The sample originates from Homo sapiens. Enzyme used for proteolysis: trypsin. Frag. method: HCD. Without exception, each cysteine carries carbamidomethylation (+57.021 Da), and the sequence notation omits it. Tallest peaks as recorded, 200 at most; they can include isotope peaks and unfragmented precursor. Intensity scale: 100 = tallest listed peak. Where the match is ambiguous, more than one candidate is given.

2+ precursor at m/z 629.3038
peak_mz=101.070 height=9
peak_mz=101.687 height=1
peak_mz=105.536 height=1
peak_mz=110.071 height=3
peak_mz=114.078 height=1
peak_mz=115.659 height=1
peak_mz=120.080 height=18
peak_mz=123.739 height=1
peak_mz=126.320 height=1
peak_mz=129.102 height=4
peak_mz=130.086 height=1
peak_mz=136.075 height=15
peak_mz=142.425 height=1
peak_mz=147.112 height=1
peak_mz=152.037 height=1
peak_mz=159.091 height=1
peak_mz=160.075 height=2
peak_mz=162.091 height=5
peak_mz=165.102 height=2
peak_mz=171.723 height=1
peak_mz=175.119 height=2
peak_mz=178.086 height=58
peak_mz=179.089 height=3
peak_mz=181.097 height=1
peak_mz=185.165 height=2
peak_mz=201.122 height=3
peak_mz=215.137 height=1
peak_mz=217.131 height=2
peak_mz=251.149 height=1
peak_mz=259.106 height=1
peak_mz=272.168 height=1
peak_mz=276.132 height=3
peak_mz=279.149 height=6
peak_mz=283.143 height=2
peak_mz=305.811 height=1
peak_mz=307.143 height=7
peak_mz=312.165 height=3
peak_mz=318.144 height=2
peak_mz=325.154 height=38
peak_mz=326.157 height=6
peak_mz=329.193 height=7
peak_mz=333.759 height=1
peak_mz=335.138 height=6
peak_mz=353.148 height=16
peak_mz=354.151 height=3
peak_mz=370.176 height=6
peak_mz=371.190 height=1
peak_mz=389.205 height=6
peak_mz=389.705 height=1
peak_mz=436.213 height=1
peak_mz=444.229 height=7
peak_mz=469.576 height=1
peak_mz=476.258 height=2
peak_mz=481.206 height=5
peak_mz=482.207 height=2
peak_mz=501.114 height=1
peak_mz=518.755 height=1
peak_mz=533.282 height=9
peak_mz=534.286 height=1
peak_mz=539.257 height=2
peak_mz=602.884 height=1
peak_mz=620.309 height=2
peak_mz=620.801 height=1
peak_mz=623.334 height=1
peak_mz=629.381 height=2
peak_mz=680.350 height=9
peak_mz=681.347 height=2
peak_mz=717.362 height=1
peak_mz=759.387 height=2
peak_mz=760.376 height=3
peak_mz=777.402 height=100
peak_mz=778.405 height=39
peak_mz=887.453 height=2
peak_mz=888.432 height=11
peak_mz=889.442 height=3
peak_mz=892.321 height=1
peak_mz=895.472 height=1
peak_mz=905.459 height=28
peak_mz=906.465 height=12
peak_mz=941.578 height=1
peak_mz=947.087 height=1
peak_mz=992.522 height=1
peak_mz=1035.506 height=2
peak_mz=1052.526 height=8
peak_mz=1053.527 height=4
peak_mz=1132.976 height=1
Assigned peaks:
175.12: y1
272.17: y2
329.19: y3
476.26: y4
533.28: y5
680.35: y6
777.40: y7
389.21: y7^2
905.46: y8
1052.53: y9
353.15: b2
481.21: b3
312.17: y3-NH3
760.38: y7-NH3
888.43: y8-NH3
1035.51: y9-NH3
335.14: b2-H2O
178.09: a1
325.15: a2
276.13: internal FQ
101.07: imm(Q)
120.08: imm(F)
136.08: imm(Y)
179.09: a1 isotope
326.16: a2 isotope
354.15: b2 isotope
389.71: y7^2 isotope
482.21: b3 isotope
534.29: y5 isotope
681.35: y6 isotope
778.41: y7 isotope
889.44: y8-NH3 isotope
906.47: y8 isotope
1053.53: y9 isotope
Best candidate: [+42.0106]-YFQPFGFGPR
Confidence in the match: 99%
Mods: acetylation on the N-terminus
Molecular formula: C63H80N14O14
Error: -3.8 ppm
Explained intensity: 82%
Bond coverage: 9 of 9
Protein match: Aromatase (CYP19A1, P11511)
Protein's organism: Homo sapiens
Precursor neutral mass: 1256.593 Da
Residues whose order the peaks leave open: none